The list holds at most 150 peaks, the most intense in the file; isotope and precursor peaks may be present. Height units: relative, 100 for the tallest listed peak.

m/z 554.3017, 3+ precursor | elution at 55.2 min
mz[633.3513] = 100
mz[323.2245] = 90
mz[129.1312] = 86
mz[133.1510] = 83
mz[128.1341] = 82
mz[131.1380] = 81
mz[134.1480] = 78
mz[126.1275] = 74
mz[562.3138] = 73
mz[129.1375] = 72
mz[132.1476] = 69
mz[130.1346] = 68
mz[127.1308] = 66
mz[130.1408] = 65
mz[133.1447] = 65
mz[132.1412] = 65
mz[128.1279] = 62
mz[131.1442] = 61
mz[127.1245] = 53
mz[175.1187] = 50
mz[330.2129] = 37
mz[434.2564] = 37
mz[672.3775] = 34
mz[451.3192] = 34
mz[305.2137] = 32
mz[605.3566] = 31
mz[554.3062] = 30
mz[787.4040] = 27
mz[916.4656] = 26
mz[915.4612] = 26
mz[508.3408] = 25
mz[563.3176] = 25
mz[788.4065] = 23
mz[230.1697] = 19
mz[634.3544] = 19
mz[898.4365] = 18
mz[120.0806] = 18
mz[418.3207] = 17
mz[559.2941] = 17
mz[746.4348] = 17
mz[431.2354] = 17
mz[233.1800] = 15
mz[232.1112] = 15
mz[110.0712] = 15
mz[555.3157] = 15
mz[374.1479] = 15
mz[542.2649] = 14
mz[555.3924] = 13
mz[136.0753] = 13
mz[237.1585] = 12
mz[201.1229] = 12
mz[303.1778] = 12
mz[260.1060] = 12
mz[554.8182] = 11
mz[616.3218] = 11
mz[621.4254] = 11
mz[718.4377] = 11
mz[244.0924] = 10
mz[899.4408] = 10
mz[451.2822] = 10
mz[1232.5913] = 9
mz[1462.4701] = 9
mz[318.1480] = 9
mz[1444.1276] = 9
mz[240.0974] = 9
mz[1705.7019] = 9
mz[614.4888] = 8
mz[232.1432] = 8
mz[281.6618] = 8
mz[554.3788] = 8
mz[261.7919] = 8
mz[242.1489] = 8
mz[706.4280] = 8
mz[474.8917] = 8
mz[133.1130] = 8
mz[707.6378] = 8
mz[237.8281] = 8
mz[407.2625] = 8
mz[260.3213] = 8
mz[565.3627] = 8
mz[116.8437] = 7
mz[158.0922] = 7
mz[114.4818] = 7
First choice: [TMTpro]-EQALQDLQQQR
Confidence: very strong
Molecular formula: C63[13C]7H118N20[15N]2O24; Precursor error: -1.9 ppm; From protein: Early endosome antigen 1 (EEA1, Q15075); Protein positions: 747-757; Organism: Homo sapiens; Precursor neutral mass: 1659.883 Da
Ions assigned: 175.1187 (y1), 303.1778 (y2), 431.2354 (y3), 559.2941 (y4), 672.3775 (y5), 787.4040 (y6), 915.4612 (y7), 434.2564 (b1), 562.3138 (b2), 633.3513 (b3), 746.4348 (b4), 158.0922 (y1-NH3), 542.2649 (y4-NH3), 898.4365 (y7-NH3), 616.3218 (b3-NH3), 605.3566 (a3), 718.4377 (a4), 242.1489 (internal-LQ), 244.0924 (internal-QD), 305.2137 (tag ion), 126.1275 (reporter ion), 127.1245 (reporter ion), 127.1308 (reporter ion), 128.1279 (reporter ion), 128.1341 (reporter ion), 129.1312 (reporter ion), 129.1375 (reporter ion), 130.1346 (reporter ion), 130.1408 (reporter ion), 131.1380 (reporter ion), 131.1442 (reporter ion), 132.1412 (reporter ion), 132.1476 (reporter ion), 133.1447 (reporter ion), 133.1510 (reporter ion), 134.1480 (reporter ion), 563.3176 (b2 iso1), 634.3544 (b3 iso1), 788.4065 (y6 iso1), 899.4408 (y7-NH3 iso1), 916.4656 (y7 iso1)

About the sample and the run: Species: Homo sapiens. Proteins were digested with trypsin. The fragmentation method was HCD, and the measurements were made on Orbitrap Exploris 480.